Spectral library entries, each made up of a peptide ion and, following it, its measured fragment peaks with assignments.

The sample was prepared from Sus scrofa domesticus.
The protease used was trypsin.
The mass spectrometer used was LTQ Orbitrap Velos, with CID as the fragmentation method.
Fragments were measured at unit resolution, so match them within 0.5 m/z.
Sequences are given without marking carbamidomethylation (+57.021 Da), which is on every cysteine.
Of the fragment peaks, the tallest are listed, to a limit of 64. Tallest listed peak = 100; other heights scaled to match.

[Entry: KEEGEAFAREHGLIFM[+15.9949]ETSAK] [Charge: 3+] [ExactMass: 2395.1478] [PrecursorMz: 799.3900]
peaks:
> 370.29 ... 11
> 406.21 ... 19 [y(4)]
> 555.35 ... 12
> 573.37 ... 15 [b(5)]
> 574.32 ... 16 [b(10) 2+]
> 629.25 ... 15
> 634.67 ... 18
> 642.87 ... 12 [b(11) 2+]
> 643.48 ... 18
> 671.26 ... 25 [b(12) 2+]
> 706.91 ... 16
> 715.42 ... 15
> 719.39 ... 12
> 728.17 ... 50 [b(13) 2+]
> 729.20 ... 10
> 746.93 ... 15
> 756.93 ... 22 [y(20) 3+]
> 762.55 ... 13
> 765.50 ... 21
> 766.62 ... 22
> 772.49 ... 71
> 829.56 ... 12 [y(7)]
> 843.87 ... 12
> 845.22 ... 20
> 847.07 ... 13
> 858.11 ... 12 [b(15) 2+]
> 871.57 ... 11
> 875.80 ... 17
> 877.09 ... 19 [y(15) 2+]
> 880.48 ... 23
> 881.23 ... 22
> 883.01 ... 14
> 913.21 ... 21
> 922.34 ... 13
> 931.52 ... 12 [b(16) 2+]
> 942.43 ... 16 [y(8)]
> 943.56 ... 12 [y(8) isotope]
> 955.61 ... 22
> 956.95 ... 17
> 964.20 ... 12
> 965.30 ... 22
> 973.83 ... 26
> 974.58 ... 12
> 996.85 ... 19
> 1005.45 ... 17 [y(18) 2+]
> 1006.26 ... 30
> 1029.40 ... 21
> 1038.35 ... 77
> 1039.06 ... 10
> 1044.05 ... 13
> 1049.46 ... 17
> 1069.87 ... 32 [y(19) 2+]
> 1070.64 ... 100
> 1071.79 ... 11
> 1072.72 ... 13
> 1094.65 ... 23
> 1102.79 ... 72
> 1112.61 ... 31 [y(10)]
> 1125.58 ... 28 [b(20) 2+ or y(20)-H2O 2+]
> 1126.19 ... 27
> 1127.17 ... 11
> 1134.79 ... 83 [y(20) 2+]
> 1135.61 ... 14
> 1320.33 ... 12
Match confidence: 0.99

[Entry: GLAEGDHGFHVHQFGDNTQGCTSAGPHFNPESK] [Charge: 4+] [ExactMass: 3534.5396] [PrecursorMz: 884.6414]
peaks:
> 460.33 ... 42 [y(4)]
> 478.26 ... 23 [y(8) 2+]
> 506.96 ... 23 [y(9) 2+]
> 511.37 ... 37 [b(10) 2+]
> 543.30 ... 25 [b(6)]
> 574.30 ... 34 [y(5)]
> 607.03 ... 30
> 615.58 ... 34
> 629.37 ... 42 [b(12) 2+]
> 681.74 ... 32
> 693.71 ... 52
> 694.80 ... 35
> 721.44 ... 37 [y(6)]
> 744.72 ... 59
> 749.86 ... 35
> 767.52 ... 32
> 769.00 ... 25
> 795.81 ... 25 [b(15) 2+]
> 800.57 ... 38
> 806.32 ... 46 [y(22) 3+]
> 842.29 ... 78 [b(24) 3+]
> 850.34 ... 23
> 851.44 ... 30
> 853.20 ... 53 [b(16) 2+]
> 854.34 ... 22
> 908.06 ... 26
> 910.97 ... 26
> 929.64 ... 27
> 937.58 ... 24 [y(8)-H2O]
> 942.01 ... 30
> 947.77 ... 27
> 952.41 ... 32
> 955.66 ... 49 [y(8)]
> 956.65 ... 44
> 960.62 ... 23 [b(18) 2+]
> 979.73 ... 22
> 998.91 ... 51
> 1002.48 ... 57 [y(19) 2+]
> 1003.50 ... 23
> 1012.43 ... 100 [y(9)]
> 1013.52 ... 38 [y(9) isotope]
> 1015.75 ... 26 [b(19)-H2O 2+]
> 1021.23 ... 47
> 1024.78 ... 30 [b(19) 2+]
> 1025.53 ... 34
> 1044.64 ... 28
> 1056.50 ... 29
> 1076.39 ... 56 [y(20) 2+]
> 1077.15 ... 38
> 1082.86 ... 23
> 1084.64 ... 40
> 1092.56 ... 24 [a(11)]
> 1101.56 ... 62
> 1102.62 ... 82
> 1120.55 ... 64 [b(11)]
> 1121.69 ... 40 [b(11) isotope]
> 1122.76 ... 31
> 1123.50 ... 29
> 1130.82 ... 28
> 1132.23 ... 45
> 1170.61 ... 33 [y(11)]
> 1171.67 ... 22 [y(11) isotope]
> 1198.10 ... 24
> 1291.29 ... 23 [b(25) 2+]
Match confidence: 0.99

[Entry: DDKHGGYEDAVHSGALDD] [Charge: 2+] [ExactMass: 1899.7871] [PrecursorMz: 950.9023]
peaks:
> 363.29 ... 10
> 461.33 ... 14
> 478.16 ... 35 [b(4)-H2O]
> 479.35 ... 11
> 581.31 ... 9
> 591.24 ... 24
> 639.31 ... 19
> 688.80 ... 12
> 696.37 ... 15 [y(7)-H2O]
> 705.41 ... 15
> 712.22 ... 14
> 714.32 ... 66 [y(7)]
> 715.32 ... 16 [y(7) isotope]
> 726.72 ... 14
> 736.01 ... 16
> 740.55 ... 11
> 751.56 ... 14
> 752.39 ... 20
> 759.99 ... 9
> 762.06 ... 19
> 762.94 ... 26
> 763.73 ... 11
> 769.65 ... 37
> 770.63 ... 11
> 772.14 ... 25 [y(15) 2+]
> 773.16 ... 21
> 787.42 ... 11
> 795.42 ... 10 [y(8)-H2O]
> 813.50 ... 20 [y(8)]
> 814.51 ... 11 [y(8) isotope]
> 827.12 ... 24 [b(16) 2+ or y(16)-H2O 2+]
> 828.07 ... 33
> 876.17 ... 27
> 877.64 ... 9
> 884.58 ... 100 [y(9)]
> 885.37 ... 31
> 894.21 ... 28
> 902.45 ... 17 [b(8)]
> 957.60 ... 10
> 972.42 ... 11
> 999.47 ... 24 [y(10) or b(9)-H2O]
> 1001.43 ... 11
> 1017.77 ... 15
> 1018.49 ... 9
> 1094.56 ... 9
> 1128.59 ... 22 [y(11)]
> 1139.84 ... 13
> 1187.54 ... 13 [b(11)]
> 1188.55 ... 10 [b(11) isotope]
> 1296.62 ... 12
> 1306.63 ... 9 [b(12)-H2O]
> 1312.65 ... 9
> 1324.73 ... 18 [b(12)]
> 1325.65 ... 9 [b(12) isotope]
> 1326.57 ... 9
> 1330.72 ... 10 [y(13)-H2O]
> 1348.50 ... 9 [y(13)]
> 1387.61 ... 13 [y(14)-H2O]
> 1405.48 ... 13 [y(14)]
> 1406.58 ... 23
> 1412.45 ... 12
> 1524.57 ... 10
> 1542.65 ... 18 [y(15)]
> 1543.72 ... 11 [y(15) isotope]
Match confidence: 0.99

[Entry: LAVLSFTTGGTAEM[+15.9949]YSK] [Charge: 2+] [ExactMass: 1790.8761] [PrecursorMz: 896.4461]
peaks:
> 397.34 ... 10 [b(4) or y(3)]
> 401.21 ... 16
> 480.33 ... 9 [y(9) 2+]
> 484.43 ... 8 [b(5)]
> 500.42 ... 17
> 544.18 ... 11 [y(4)]
> 601.37 ... 10
> 613.42 ... 11 [b(6)-H2O]
> 619.50 ... 10
> 655.16 ... 9
> 660.43 ... 11
> 673.33 ... 19 [y(5)]
> 696.78 ... 15
> 702.61 ... 9
> 712.48 ... 13
> 714.63 ... 15
> 720.32 ... 11
> 732.47 ... 13 [b(7)]
> 744.40 ... 21 [y(6)]
> 809.12 ... 13
> 815.58 ... 19 [b(8)-H2O]
> 816.52 ... 8 [b(8)-H2O isotope]
> 833.55 ... 12 [b(8)]
> 838.53 ... 24
> 845.61 ... 21
> 846.49 ... 15
> 854.18 ... 9
> 858.85 ... 12
> 864.58 ... 9
> 869.55 ... 11
> 901.83 ... 9
> 902.55 ... 21 [y(8)]
> 903.47 ... 13 [y(8) isotope]
> 929.68 ... 11
> 941.49 ... 12 [y(9)-H2O]
> 959.50 ... 100 [y(9)]
> 960.60 ... 15 [y(9) isotope]
> 989.01 ... 9
> 996.05 ... 13
> 996.69 ... 14
> 1031.64 ... 21
> 1042.44 ... 13
> 1048.69 ... 14 [b(11)]
> 1060.50 ... 65 [y(10)]
> 1061.40 ... 21 [y(10) isotope]
> 1086.69 ... 8
> 1087.59 ... 11
> 1096.20 ... 44
> 1125.52 ... 9
> 1143.54 ... 13 [y(11)-H2O]
> 1152.84 ... 20
> 1161.56 ... 75 [y(11)]
> 1162.63 ... 18 [y(11) isotope]
> 1188.24 ... 22
> 1201.58 ... 35
> 1244.85 ... 10
> 1290.69 ... 11
> 1291.62 ... 9
> 1308.68 ... 36 [y(12)]
> 1309.69 ... 9 [y(12) isotope]
> 1359.62 ... 9
> 1377.74 ... 13 [b(14)-H2O]
> 1395.66 ... 70 [y(13)]
> 1396.63 ... 20 [y(13) isotope]
Match confidence: 0.99